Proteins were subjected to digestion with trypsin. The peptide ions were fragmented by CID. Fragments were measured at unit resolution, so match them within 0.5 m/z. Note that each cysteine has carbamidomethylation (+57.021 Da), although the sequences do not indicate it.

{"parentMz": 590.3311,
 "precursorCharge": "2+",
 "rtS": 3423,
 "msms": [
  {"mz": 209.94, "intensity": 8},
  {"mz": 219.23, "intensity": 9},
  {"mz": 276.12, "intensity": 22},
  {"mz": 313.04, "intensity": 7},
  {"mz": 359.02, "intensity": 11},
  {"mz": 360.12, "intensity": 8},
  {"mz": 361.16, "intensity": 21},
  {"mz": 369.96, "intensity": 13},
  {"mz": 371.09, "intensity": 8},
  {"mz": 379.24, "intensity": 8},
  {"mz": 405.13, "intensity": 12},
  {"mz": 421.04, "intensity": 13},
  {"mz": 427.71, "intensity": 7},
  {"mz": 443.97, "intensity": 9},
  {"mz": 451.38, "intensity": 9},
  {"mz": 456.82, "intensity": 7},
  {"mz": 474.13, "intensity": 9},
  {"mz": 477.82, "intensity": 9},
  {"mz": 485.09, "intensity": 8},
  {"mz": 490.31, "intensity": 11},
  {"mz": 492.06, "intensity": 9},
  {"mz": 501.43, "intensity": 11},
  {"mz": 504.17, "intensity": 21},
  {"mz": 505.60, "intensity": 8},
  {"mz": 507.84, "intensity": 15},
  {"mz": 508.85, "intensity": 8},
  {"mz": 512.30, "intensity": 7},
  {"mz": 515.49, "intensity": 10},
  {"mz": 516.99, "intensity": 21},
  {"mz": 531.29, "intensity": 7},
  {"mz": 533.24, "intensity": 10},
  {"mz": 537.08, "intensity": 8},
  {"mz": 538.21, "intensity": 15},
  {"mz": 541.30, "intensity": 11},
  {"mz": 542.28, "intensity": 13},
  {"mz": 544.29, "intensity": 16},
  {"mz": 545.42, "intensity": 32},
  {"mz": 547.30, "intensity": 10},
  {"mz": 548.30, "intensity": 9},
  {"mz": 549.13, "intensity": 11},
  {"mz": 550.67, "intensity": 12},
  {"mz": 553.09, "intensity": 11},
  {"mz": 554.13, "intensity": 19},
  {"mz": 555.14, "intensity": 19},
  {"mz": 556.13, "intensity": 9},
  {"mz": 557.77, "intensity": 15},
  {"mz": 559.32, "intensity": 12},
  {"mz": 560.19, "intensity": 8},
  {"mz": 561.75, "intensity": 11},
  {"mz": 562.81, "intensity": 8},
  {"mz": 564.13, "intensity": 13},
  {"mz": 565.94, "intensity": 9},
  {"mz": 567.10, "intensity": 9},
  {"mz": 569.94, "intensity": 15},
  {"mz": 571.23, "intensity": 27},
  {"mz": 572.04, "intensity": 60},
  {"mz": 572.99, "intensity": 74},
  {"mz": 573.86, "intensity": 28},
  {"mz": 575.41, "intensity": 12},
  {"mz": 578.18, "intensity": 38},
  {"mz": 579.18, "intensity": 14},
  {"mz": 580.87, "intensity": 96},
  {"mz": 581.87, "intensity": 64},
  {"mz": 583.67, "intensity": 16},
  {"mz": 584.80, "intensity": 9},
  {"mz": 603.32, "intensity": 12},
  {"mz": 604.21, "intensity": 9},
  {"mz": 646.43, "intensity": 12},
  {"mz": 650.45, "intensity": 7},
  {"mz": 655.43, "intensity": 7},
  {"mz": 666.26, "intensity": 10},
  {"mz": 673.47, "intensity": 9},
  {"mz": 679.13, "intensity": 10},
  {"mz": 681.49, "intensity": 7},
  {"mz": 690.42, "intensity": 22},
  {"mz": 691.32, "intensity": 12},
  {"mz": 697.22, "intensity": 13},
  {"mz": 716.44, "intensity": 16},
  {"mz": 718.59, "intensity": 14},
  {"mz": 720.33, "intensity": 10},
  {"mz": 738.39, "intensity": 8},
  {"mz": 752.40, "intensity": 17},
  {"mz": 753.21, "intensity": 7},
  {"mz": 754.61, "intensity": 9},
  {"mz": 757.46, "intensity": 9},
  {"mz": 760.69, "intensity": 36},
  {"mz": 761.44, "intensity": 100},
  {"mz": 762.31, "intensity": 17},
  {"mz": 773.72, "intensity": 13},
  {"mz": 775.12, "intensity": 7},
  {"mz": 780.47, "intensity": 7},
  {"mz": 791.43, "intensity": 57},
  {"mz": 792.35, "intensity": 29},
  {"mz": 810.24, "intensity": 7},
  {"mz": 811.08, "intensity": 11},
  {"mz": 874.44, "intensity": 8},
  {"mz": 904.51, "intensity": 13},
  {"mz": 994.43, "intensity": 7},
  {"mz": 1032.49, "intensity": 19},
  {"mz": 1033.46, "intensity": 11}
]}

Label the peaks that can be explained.
y3+ +VMR 405.13
y4+ +V 504.17
y5+ +V 603.32
y6+ +S 690.42
y7+ +T 791.43
y8+ +I 904.51
y10+ +GA 1032.49
b3+ +FGA 276.12
b5+ +IT 490.31
b9+ 874.44
b6-H2O+ 559.32
b8-H2O+ 757.46
a4+ 361.16
precursor-H2O++ 580.87
y6+ 13C 691.32
y7+ 13C 792.35
y10+ 13C 1033.46

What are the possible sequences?
FGAITSVVVMR [99%]